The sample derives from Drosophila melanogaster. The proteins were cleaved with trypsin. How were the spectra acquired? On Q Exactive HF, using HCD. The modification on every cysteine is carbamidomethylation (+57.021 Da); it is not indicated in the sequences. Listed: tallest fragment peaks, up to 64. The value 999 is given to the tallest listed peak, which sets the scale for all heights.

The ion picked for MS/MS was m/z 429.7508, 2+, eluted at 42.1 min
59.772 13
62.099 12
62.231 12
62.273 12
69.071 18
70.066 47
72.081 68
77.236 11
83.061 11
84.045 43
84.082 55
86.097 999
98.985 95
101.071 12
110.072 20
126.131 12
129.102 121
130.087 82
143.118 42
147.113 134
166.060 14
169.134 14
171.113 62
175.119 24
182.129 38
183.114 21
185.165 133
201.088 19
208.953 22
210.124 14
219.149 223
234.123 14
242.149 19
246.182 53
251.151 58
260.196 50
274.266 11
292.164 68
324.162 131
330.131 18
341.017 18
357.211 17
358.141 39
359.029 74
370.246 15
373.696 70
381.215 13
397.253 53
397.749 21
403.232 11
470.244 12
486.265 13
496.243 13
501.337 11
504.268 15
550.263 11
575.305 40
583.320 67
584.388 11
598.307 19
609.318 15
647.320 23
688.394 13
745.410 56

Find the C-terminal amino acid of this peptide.
That is lysine (K).

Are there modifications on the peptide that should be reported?
None to report.

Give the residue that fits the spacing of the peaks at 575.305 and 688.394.
Gap of 113.089 observed, consistent with residue mass 113.084 for leucine or isoleucine (L/I).

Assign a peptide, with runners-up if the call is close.
IGLAEEVK, 99%

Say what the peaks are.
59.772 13 none
62.099 12 none
62.231 12 none
62.273 12 none
69.071 18 none
70.066 47 none
72.081 68 imm. V
77.236 11 none
83.061 11 none
84.045 43 imm. E-H2O
84.082 55 imm. K-NH3
86.097 999 imm. L/I
98.985 95 none
101.071 12 none
110.072 20 none
126.131 12 none
129.102 121 y1-H2O
130.087 82 y1-NH3
143.118 42 a2
147.113 134 y1
166.060 14 none
169.134 14 none
171.113 62 b2
175.119 24 none
182.129 38 none
183.114 21 none
185.165 133 none
201.088 19 int. AE
208.953 22 none
210.124 14 none
219.149 223 none
234.123 14 none
242.149 19 int. GLA
246.182 53 y2
251.151 58 none
260.196 50 none
274.266 11 none
292.164 68 none
324.162 131 none
330.131 18 int. AEE
341.017 18 none
357.211 17 y3-H2O
358.141 39 none
359.029 74 none
370.246 15 none
373.696 70 none
381.215 13 none
397.253 53 none
397.749 21 none
403.232 11 none
470.244 12 none
486.265 13 none
496.243 13 none
501.337 11 none
504.268 15 y4
550.263 11 none
575.305 40 y5
583.320 67 none
584.388 11 none
598.307 19 none
609.318 15 none
647.320 23 none
688.394 13 y6
745.410 56 y7

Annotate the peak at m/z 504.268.
The peak at m/z 504.268 is y4: the last 4 residues (EEVK), charge 1+.

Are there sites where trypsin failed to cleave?
No.

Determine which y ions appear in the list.
y1, y2, y4, y5, y6 and y7.

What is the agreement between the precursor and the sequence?
With a calculated m/z of 429.7502, the error comes to +1.4 ppm.